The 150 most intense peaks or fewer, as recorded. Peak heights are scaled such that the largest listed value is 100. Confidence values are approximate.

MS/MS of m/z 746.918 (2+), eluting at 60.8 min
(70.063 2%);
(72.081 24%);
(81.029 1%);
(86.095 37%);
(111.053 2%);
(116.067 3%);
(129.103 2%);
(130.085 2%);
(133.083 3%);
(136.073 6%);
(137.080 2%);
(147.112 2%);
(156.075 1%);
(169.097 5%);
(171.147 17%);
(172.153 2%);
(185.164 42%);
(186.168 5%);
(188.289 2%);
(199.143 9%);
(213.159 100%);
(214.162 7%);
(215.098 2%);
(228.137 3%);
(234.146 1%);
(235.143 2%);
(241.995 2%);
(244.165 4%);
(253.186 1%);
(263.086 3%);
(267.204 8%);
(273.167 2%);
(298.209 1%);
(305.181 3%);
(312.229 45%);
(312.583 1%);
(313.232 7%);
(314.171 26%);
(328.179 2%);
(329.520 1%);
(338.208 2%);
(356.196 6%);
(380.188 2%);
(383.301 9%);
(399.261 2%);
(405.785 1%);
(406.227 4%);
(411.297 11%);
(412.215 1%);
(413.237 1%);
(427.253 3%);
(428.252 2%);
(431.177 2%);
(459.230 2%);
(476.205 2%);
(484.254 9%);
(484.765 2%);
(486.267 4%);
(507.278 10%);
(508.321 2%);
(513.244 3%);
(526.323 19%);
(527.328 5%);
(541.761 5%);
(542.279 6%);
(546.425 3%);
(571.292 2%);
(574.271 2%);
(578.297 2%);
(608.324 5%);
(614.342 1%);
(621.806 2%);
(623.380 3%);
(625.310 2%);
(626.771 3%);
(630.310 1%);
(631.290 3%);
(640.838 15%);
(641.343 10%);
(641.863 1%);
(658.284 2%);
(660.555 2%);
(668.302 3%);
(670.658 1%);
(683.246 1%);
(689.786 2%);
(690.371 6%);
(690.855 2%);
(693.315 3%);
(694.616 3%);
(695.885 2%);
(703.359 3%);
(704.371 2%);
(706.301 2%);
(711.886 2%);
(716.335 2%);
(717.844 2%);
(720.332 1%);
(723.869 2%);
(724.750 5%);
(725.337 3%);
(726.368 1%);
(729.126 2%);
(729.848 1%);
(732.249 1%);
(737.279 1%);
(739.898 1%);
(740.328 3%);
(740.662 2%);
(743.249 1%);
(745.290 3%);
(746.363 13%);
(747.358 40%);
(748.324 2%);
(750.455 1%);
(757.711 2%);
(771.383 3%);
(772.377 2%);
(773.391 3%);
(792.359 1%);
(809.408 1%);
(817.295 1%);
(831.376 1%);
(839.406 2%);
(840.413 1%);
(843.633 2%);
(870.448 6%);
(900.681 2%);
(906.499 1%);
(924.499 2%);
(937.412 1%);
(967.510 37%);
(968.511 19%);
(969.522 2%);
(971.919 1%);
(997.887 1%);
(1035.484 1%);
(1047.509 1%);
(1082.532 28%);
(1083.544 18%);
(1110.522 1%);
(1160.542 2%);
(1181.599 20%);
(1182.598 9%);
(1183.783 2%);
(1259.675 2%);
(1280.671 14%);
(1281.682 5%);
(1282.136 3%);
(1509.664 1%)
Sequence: LVVVDPVYTTTASK [firm, 99%]
Modifications: none; Chemical formula: C68H113N15O22; Theoretical neutral mass: 1491.8185 Da; Bonds covered: 13 of 13; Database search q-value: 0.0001; Neutral mass: 1491.821 Da; Stretches of unproven order: none
Assignments:
imm. P 70.063
imm. V 72.081
imm. L/I 86.095
y1-H2O 129.103
y1-NH3 130.085
imm. Y 136.073
y1 147.112
int(VV-CO) 171.147
a2 185.164
a2 M+1 186.168
int(VV) 199.143
b2 213.159
b2 M+1 214.162
y2 234.146
int(VVV) 298.209
y3 305.181
b3 312.229
b3 M+1 313.232
int(VVD) 314.171
a4 383.301
y4 406.227
b4 411.297
int(VVVD) 413.237
y9++ 484.254
y5 507.278
b5-H2O 508.321
b5 526.323
b5 M+1 527.328
y10++ 541.761
y6 608.324
b6 623.380
y12++ 640.838
y12++ M+1 641.343
y13++ 690.371
y7 771.383
y8 870.448
y9 967.510
y9 M+1 968.511
y9 M+2 969.522
y10 1082.532
y10 M+1 1083.544
y11 1181.599
y11 M+1 1182.598
b12 1259.675
y12 1280.671
y12 M+1 1281.682

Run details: The sample comes from Haloferax mediterranei ATCC 33500. Experimental condition: strain: R-4 (ATCC 33500); material: membrane fraction (detergent micelles); genotype: wild type; treatment: anaerobic with 50 mM nitrate (denitrifying); time: 6 days anaerobic incubation; medium: 20% salt water with 0.5% yeast extract; extract: Triton X-100 solubilised membrane proteins; method: reversed-phase peptide LC, positive ESI QTOF, Auto MS/MS. Proteolytic enzyme: trypsin. Ions fragmented via CID.